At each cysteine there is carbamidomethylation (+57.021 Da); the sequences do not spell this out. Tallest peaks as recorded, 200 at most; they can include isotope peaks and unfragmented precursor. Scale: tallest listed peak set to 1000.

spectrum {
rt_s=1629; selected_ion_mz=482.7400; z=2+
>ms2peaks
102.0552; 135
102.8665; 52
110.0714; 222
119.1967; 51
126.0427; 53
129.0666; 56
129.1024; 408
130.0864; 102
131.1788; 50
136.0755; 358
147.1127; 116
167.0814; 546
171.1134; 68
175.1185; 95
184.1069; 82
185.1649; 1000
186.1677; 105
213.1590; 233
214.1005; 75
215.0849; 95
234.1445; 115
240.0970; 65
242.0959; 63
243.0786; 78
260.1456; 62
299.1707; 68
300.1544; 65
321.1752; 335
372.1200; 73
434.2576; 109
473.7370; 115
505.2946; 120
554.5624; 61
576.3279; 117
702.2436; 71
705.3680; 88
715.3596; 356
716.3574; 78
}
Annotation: 147.11 y1 +K; 234.14 y2 +S; 321.18 y3 +S; 434.26 y4 +L; 505.29 y5 +A; 576.33 y6 +A; 705.37 y7 +E; 129.10 y1-H2O; 130.09 y1-NH3; 242.10 b2-H2O; 243.08 b2-NH3; 372.12 b3-NH3; 473.74 p-H2O++; 102.06 Imm-E
ID: QMEAALSSK (0.99)
Mods: none | Monoisotopic mass: 963.4695 Da | Cleavages seen: 7 of 8 | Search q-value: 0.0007 | Protein's organism: Homo sapiens | Observed mass: 963.465 Da

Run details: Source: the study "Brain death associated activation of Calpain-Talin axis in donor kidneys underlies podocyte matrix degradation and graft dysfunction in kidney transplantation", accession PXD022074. This one is from Homo sapiens. Conditions of this sample: run type: fraction series; material: kidney cortex biopsy, pooled; fraction: gel slice 18. The peptides result from digestion with trypsin. Instrument | Q Exactive HF.